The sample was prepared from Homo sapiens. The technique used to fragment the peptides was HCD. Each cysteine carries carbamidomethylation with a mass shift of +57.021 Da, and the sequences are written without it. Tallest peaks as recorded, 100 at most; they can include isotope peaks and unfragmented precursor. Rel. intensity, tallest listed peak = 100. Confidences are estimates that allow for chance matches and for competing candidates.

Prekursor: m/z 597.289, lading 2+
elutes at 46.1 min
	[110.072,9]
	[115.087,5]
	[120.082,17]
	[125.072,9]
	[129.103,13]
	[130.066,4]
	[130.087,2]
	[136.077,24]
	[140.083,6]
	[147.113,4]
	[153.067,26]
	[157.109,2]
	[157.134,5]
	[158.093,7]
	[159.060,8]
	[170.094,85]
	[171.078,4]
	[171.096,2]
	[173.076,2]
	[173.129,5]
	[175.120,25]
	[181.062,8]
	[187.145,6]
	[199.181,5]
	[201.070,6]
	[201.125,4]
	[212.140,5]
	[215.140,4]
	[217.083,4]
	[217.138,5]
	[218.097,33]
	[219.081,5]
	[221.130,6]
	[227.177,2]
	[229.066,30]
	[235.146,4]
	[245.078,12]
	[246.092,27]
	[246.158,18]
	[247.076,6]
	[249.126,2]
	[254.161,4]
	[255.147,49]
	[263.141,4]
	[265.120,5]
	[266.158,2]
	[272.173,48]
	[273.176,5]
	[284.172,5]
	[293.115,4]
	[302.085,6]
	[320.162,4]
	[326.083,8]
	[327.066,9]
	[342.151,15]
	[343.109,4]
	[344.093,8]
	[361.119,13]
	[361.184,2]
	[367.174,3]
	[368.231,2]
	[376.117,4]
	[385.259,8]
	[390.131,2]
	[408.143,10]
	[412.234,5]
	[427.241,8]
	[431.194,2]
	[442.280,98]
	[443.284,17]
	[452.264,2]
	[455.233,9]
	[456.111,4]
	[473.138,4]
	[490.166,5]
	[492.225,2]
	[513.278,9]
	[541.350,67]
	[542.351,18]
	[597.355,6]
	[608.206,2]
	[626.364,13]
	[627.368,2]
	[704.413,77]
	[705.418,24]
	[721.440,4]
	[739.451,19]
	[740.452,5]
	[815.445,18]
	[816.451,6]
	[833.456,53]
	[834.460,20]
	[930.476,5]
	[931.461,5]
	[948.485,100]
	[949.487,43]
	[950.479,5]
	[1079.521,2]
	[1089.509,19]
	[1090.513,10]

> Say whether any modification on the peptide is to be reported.
Nope.

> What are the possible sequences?
NMDEYVGLPR - 0.99

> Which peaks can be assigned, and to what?
Y immonium: 136.08
y1-H2O: 157.11
y1-NH3: 158.09
y1: 175.12
internal DE-CO: 217.08
a2: 218.10
internal MD-CO: 219.08
b2-NH3: 229.07
internal YV-CO: 235.15
internal DE: 245.08
b2: 246.09
internal MD: 247.08
y2-H2O: 254.16
y2-NH3: 255.15
internal YV: 263.14
internal EY-CO: 265.12
y2: 272.17
y2 isotope: 273.18
internal EY: 293.12
internal YVG: 320.16
b3-H2O: 343.11
b3-NH3: 344.09
b3: 361.12
y3-NH3: 368.23
internal MDE: 376.12
y3: 385.26
internal DEY-H2O: 390.13
internal DEY: 408.14
y4: 442.28
y4 isotope: 443.28
b4-NH3: 473.14
b4: 490.17
y5: 541.35
y5 isotope: 542.35
y6: 704.41
y6 isotope: 705.42
y7-H2O: 815.45
y7-H2O isotope: 816.45
y7: 833.46
y7 isotope: 834.46
y8-H2O: 930.48
y8-NH3: 931.46
y8: 948.49
y8 isotope: 949.49
y9: 1079.52

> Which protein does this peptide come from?
Glucosamine-6-phosphate deaminase 1 (GNPDA1, P46926), residues 70 to 79 (shared; other genes: 1).

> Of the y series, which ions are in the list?
y1, y2, y3, y4, y5, y6, y7, y8 and y9.